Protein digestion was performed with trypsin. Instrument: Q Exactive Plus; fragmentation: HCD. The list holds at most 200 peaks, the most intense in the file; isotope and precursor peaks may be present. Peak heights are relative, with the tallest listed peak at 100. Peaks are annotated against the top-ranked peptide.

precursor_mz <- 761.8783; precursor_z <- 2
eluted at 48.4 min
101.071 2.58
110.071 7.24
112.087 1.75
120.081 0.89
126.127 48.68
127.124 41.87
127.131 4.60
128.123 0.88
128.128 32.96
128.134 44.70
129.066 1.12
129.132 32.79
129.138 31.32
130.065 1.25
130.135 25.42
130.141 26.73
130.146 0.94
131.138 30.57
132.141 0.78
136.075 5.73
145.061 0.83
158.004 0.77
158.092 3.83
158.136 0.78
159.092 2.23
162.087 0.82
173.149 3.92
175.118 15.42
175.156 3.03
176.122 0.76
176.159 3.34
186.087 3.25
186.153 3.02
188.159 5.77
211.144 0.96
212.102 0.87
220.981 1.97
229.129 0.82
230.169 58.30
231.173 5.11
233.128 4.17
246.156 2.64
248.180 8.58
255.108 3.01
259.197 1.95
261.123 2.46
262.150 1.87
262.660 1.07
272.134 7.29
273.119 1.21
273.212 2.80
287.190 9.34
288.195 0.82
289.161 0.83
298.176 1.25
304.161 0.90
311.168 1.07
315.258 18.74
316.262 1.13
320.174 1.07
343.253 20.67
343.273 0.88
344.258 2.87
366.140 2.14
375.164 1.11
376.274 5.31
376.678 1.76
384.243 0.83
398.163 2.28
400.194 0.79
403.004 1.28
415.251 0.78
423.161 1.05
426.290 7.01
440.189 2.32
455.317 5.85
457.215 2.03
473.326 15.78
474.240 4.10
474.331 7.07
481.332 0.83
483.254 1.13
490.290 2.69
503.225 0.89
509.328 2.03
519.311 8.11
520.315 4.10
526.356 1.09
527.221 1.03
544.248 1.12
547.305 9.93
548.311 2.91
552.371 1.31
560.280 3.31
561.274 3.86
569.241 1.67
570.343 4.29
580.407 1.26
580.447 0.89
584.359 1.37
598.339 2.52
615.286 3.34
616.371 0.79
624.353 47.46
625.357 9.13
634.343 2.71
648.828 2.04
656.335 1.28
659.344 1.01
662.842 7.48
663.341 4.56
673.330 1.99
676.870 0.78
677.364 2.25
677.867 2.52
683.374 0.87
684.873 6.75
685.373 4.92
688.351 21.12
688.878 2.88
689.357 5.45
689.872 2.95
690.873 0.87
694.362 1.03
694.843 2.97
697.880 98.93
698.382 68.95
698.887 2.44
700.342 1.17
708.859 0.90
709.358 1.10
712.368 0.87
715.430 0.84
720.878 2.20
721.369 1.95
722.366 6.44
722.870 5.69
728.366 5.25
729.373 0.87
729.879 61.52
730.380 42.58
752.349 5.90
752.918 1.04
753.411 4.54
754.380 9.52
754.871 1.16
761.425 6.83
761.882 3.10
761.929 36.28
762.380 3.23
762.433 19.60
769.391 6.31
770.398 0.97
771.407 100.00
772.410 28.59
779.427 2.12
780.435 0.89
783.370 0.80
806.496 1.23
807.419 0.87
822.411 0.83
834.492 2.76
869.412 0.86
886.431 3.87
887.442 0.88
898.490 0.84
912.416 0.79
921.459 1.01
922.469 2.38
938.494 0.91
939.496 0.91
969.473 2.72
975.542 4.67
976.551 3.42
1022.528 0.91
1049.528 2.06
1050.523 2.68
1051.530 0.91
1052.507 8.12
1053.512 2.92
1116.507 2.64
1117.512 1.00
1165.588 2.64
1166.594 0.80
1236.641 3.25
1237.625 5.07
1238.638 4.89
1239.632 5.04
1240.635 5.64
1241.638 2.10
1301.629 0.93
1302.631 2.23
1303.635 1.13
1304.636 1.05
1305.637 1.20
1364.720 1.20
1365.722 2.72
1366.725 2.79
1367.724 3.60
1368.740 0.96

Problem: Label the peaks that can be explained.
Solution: 175.118 [y1], 289.161 [y2], 474.240 [y4], 561.274 [y5], 771.407 [y7], 886.431 [y8], 343.253 [b1], 490.290 [b2], 752.349 [b4], 158.092 [y1-17], 272.134 [y2-17], 400.194 [y3-17], 457.215 [y4-17], 544.248 [y5-17], 754.380 [y7-17], 869.412 [y8-17], 969.473 [y9-64], 1116.507 [y10-64], 426.290 [b2-64], 688.351 [b4-64], 898.490 [b6-64], 315.258 [a1], 729.879 [parent-64(2+)], 761.882 [parent(2+)], 255.108 [internal SGQ-18], 273.119 [internal SGQ], 298.176 [internal PLS], 483.254 [internal PLSGQ], 101.071 [imm(Q)], 112.087 [imm(R-17)], 230.169 [whole tag], 126.127 [tag reporter], 127.124 [tag reporter], 127.131 [tag reporter], 128.123 [tag reporter], 128.128 [tag reporter], 128.134 [tag reporter], 129.132 [tag reporter], 129.138 [tag reporter], 130.135 [tag reporter], 130.141 [tag reporter], 130.146 [tag reporter], 131.138 [tag reporter], 132.141 [tag reporter isotope], 176.122 [y1 isotope], 231.173 [whole tag isotope], 316.262 [a1 isotope], 344.258 [b1 isotope], 689.357 [b4-64 isotope], 730.380 [parent-64(2+) isotope], 762.380 [parent(2+) isotope], 772.410 [y7 isotope], 887.442 [y8 isotope], 1117.512 [y10-64 isotope]

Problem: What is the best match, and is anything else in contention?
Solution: [TMT6plex]-LM[Oxidation]M[Oxidation]DPLSGQNR [very strong]